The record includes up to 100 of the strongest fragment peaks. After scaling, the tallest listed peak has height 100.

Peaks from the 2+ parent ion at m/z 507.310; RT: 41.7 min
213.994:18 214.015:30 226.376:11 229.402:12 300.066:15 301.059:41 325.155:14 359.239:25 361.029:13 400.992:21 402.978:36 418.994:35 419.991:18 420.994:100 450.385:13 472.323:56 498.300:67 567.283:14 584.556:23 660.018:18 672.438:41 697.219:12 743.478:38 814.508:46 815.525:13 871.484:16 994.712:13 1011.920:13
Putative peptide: QAAAK[Lactyl]LALR (90%)
Mods: lactylation on K5; Elemental formula: C44H80N14O13; Theoretical neutral mass: 1012.6029 Da; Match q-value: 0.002; Neutral mass: 1012.605 Da; Order not shown by the fragments: Q1-A2, A7-R9
Matched peaks:
* 359.239 = y(3)
* 472.323 = y(4)
* 672.438 = y(5)
* 743.478 = y(6)
* 814.508 = y(7)
* 498.300 = precursor-H2O(2+)

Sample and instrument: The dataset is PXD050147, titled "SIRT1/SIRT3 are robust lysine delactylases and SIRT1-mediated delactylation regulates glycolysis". Taxon: Homo sapiens. Sample conditions: strain: HepG2; material: cells; health: hepatoblastoma; genotype: wild type; extract: lysine lactylation peptide enrichment (pan anti-Kla). Peptides were generated by digestion with trypsin. Data were collected with HCD fragmentation on Q Exactive HF.